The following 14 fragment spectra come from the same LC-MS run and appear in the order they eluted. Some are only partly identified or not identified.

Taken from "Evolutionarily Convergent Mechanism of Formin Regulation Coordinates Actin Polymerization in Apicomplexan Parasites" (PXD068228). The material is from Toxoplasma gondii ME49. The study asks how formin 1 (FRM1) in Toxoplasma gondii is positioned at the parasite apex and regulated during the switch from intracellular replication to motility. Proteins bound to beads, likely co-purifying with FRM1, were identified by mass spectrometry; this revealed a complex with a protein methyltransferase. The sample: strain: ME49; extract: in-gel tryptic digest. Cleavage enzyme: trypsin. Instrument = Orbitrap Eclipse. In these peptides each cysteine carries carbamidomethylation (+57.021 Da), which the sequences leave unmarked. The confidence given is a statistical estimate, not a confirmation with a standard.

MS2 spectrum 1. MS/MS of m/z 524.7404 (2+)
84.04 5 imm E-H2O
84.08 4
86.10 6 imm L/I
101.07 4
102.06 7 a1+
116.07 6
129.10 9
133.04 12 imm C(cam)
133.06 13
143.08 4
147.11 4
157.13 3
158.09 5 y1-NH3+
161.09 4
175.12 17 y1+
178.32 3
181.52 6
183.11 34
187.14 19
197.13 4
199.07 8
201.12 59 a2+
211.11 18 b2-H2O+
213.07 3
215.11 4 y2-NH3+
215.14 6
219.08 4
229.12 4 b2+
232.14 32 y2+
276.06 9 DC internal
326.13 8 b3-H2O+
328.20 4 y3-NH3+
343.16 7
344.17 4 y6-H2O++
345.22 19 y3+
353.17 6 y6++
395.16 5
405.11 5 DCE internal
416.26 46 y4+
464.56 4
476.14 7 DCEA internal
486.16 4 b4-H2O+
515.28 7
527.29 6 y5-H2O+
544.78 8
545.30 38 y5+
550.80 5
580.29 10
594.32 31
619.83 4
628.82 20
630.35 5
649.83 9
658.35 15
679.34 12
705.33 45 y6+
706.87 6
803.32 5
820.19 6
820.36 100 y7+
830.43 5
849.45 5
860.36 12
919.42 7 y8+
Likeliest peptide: EVDCEALGR
Certainty: confident

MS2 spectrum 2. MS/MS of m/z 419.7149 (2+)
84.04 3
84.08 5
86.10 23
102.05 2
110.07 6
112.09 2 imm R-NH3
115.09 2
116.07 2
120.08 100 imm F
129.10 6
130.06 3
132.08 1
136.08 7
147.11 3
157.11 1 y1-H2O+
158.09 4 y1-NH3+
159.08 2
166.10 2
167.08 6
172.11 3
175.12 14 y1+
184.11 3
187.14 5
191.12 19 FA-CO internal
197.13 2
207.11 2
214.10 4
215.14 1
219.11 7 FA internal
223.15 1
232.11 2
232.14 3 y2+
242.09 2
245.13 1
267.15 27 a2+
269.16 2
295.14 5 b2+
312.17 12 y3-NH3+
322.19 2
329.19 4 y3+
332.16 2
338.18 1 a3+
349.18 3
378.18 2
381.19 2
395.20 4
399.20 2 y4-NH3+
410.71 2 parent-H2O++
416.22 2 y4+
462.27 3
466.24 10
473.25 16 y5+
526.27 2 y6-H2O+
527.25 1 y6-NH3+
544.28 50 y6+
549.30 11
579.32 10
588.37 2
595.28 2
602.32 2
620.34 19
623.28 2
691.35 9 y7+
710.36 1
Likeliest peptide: FFAGSPGR
Certainty: confident
Probable co-eluting peptide: QMLAYGR, 2+, precursor 419.72. Ions: y3+ (395.20) | y4+ (466.24) | y5+ (579.32) | y6+ (710.36)

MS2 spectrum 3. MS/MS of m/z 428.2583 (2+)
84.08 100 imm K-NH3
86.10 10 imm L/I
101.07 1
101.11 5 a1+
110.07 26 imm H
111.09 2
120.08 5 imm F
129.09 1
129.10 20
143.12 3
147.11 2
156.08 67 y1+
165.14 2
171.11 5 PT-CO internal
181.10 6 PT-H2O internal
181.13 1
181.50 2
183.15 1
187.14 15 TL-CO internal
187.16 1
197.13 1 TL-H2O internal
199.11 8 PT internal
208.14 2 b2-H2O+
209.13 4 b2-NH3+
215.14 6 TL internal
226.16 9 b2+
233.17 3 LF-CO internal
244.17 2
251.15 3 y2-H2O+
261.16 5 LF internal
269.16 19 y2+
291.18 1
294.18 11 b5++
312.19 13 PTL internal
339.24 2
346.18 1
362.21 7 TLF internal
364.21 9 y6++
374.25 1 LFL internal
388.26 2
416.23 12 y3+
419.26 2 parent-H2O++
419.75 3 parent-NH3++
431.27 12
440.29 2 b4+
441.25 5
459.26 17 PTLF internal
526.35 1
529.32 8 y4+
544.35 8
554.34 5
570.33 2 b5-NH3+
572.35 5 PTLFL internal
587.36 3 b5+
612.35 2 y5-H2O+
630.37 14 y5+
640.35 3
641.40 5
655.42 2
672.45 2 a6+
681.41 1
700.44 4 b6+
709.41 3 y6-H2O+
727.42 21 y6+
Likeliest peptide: KPTLFLH
Certainty: confident

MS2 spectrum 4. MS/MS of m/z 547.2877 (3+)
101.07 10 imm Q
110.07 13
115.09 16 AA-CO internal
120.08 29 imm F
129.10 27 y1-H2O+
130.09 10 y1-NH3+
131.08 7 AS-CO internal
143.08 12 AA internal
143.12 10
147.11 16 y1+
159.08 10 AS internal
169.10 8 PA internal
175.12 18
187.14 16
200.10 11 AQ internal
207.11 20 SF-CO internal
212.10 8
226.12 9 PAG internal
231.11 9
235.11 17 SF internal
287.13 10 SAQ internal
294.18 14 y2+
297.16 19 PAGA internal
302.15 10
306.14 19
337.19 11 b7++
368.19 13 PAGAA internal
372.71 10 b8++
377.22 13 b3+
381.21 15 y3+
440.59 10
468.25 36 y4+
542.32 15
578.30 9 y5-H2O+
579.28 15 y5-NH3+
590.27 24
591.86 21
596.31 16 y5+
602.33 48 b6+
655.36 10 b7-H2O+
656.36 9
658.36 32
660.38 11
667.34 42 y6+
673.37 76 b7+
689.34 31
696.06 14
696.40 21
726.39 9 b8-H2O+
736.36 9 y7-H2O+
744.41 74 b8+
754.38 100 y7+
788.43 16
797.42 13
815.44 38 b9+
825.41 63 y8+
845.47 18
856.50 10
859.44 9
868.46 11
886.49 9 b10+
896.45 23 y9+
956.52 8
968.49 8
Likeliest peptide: KFTPAGAAAASAQSSFK
Certainty: confident

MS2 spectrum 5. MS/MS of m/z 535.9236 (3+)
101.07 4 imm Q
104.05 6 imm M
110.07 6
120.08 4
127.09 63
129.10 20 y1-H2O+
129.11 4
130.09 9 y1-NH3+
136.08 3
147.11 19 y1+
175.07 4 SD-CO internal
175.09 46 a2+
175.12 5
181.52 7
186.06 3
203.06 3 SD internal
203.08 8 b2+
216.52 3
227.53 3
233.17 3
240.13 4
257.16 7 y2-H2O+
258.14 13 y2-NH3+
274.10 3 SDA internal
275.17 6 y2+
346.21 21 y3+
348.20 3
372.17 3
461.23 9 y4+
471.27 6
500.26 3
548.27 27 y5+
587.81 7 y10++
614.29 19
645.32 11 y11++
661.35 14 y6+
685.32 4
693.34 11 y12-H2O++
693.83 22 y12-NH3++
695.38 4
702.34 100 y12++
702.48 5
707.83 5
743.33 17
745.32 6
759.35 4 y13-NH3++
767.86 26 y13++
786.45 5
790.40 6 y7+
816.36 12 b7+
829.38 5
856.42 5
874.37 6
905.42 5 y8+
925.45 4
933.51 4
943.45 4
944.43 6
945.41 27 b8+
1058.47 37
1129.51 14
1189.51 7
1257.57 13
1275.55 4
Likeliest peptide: AMNDRLDELSDAQK
Certainty: confident

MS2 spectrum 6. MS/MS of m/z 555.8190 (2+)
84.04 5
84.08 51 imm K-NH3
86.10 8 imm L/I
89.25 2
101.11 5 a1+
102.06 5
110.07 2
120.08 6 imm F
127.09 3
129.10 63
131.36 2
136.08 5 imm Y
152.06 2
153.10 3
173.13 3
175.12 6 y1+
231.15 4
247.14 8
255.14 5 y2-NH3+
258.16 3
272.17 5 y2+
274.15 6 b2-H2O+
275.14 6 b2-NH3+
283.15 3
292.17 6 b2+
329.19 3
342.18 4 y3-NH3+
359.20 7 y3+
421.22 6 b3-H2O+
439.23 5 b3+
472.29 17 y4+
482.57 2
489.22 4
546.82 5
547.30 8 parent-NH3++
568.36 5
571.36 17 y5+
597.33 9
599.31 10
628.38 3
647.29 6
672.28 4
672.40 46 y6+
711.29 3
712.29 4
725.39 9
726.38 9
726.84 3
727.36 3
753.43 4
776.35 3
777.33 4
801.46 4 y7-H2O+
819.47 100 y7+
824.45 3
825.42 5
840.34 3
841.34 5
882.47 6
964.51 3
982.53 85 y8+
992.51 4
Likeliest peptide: KYFTVLSPR
Certainty: confident

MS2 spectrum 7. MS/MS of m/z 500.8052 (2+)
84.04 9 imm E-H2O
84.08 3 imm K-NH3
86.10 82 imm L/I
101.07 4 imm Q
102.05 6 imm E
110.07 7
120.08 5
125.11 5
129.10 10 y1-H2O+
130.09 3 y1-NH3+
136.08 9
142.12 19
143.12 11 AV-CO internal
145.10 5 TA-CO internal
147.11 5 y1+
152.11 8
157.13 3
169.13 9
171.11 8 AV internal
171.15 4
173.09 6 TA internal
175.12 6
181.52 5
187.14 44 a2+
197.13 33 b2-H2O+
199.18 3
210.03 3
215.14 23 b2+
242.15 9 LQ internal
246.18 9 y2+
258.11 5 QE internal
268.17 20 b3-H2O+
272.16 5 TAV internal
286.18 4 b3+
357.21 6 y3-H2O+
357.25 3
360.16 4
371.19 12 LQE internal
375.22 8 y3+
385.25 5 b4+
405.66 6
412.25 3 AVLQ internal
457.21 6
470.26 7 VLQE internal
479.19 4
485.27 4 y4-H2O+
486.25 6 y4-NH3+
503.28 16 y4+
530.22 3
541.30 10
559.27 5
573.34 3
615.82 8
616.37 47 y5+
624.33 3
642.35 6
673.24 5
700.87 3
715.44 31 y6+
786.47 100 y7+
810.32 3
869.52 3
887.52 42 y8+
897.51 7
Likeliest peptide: LTAVLQEVK
Certainty: confident

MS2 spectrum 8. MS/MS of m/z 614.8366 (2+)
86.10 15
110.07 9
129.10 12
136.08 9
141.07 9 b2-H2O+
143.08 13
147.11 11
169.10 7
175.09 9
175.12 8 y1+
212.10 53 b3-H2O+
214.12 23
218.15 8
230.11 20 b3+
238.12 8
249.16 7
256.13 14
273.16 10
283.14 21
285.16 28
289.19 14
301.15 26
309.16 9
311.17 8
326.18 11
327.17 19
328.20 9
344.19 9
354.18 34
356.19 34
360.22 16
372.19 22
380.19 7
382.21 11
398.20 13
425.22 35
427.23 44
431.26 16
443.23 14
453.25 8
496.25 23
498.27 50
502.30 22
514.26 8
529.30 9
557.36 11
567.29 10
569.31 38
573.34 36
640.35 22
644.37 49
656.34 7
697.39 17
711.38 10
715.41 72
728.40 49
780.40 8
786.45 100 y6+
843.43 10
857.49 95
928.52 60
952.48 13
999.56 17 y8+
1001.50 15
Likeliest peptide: SAARGRQAQQR
Certainty: leaning

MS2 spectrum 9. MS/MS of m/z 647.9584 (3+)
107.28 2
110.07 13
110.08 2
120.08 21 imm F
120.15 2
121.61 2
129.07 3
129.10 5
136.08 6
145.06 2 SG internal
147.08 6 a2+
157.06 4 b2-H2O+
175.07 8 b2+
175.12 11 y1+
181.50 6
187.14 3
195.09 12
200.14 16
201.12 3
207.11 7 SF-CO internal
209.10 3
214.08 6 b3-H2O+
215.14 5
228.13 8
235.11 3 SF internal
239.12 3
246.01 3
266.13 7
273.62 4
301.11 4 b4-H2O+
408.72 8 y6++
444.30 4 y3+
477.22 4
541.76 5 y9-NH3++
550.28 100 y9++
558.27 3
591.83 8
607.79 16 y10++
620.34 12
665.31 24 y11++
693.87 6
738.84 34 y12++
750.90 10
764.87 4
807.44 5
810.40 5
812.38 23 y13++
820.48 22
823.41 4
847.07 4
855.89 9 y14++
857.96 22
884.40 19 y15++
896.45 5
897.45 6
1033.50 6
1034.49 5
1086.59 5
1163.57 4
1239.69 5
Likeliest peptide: SSGSFFDDPADENERLR
Certainty: confident

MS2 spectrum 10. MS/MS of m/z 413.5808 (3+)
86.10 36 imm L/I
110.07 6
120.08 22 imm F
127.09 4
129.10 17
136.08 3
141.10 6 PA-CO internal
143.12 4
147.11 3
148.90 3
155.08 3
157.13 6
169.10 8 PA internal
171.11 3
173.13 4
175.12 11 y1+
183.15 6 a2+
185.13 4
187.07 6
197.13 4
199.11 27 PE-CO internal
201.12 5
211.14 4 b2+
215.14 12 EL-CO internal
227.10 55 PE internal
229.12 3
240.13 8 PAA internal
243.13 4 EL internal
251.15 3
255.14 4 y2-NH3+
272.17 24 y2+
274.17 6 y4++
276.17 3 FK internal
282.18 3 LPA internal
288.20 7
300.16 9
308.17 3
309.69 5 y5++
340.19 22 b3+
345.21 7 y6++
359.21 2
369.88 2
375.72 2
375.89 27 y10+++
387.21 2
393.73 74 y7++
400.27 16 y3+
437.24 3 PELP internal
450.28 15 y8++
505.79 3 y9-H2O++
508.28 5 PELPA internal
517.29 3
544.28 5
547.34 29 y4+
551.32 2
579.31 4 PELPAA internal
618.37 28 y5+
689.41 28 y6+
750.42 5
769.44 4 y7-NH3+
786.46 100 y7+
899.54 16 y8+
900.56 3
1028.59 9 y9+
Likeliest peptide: IPELPAAFKPR
Certainty: confident

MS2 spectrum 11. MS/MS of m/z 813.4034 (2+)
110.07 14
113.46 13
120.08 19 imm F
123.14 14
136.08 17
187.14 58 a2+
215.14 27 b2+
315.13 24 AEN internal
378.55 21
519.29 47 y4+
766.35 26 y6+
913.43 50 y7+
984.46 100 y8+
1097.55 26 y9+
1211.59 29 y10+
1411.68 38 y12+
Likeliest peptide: TIAENIAFCSPFQK
Certainty: confident

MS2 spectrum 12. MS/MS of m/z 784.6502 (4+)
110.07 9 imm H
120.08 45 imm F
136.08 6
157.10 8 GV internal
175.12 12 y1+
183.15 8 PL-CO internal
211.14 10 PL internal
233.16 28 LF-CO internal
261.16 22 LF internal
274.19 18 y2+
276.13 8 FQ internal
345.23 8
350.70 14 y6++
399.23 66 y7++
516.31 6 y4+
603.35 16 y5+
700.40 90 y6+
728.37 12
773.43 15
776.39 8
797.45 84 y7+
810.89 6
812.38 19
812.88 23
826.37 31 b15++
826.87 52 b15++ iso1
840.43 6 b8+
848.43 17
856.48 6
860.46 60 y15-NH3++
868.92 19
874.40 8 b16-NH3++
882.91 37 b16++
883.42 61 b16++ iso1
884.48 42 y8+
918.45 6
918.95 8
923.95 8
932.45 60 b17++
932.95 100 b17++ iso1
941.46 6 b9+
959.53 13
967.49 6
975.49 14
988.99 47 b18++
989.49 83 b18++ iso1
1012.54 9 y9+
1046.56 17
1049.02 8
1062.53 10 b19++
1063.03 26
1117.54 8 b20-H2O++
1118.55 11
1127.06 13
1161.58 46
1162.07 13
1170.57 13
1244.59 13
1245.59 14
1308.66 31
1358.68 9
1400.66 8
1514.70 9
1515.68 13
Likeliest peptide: SGVDDRPLTSQQDDHLVLFQSPPSLEVR
Certainty: confident

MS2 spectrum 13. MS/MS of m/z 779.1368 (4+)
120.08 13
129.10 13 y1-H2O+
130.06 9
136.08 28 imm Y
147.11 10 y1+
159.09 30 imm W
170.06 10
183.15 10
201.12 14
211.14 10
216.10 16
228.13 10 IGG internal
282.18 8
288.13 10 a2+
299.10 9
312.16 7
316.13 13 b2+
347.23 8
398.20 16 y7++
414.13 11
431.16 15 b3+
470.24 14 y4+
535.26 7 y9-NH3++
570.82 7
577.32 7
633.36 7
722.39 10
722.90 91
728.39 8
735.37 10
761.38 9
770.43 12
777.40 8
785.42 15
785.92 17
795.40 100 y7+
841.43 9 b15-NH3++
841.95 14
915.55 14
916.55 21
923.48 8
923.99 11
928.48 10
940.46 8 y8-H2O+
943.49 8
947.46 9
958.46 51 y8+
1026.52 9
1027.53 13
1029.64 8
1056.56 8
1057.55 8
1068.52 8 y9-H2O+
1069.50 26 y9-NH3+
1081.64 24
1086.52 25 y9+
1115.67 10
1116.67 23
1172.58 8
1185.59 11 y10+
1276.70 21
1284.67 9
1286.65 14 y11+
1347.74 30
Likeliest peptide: WEDIGGLTEVKEELVETVQYPVEHGEK
Certainty: fairly confident
Probable co-eluting peptide: LPACSLGDLVLATVK, 2+, precursor 778.94. Ions: b2+ (211.14) | b3+ (282.18) | y3+ (347.23) | y9+ (915.55) | y11+ (1115.67)

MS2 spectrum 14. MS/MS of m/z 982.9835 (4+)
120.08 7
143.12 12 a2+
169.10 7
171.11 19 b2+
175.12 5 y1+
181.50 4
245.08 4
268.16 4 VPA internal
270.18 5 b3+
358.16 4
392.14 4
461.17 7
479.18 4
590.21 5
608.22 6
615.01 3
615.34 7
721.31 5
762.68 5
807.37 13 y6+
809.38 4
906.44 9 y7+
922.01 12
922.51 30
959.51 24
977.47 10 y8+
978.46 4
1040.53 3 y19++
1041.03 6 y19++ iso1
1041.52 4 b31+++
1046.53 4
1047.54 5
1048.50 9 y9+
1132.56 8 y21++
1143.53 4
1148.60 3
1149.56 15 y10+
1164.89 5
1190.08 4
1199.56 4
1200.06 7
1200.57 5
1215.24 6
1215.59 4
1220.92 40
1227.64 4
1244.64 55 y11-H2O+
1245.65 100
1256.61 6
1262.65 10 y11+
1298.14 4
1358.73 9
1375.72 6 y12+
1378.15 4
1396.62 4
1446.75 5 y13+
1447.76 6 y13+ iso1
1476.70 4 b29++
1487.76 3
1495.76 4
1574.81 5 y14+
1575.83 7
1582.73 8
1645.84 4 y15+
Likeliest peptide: AVVPAVQTPDHGESYNPSPEAHAQALLTAAVCTLEER
Certainty: fairly confident
Probable co-eluting peptide: ESFDELPTSPPFSWVAR, 2+, precursor 982.97. Ions: b4+ (479.18) | b5+ (608.22) | b6+ (721.31) | y8+ (959.51) | y9+ (1046.53)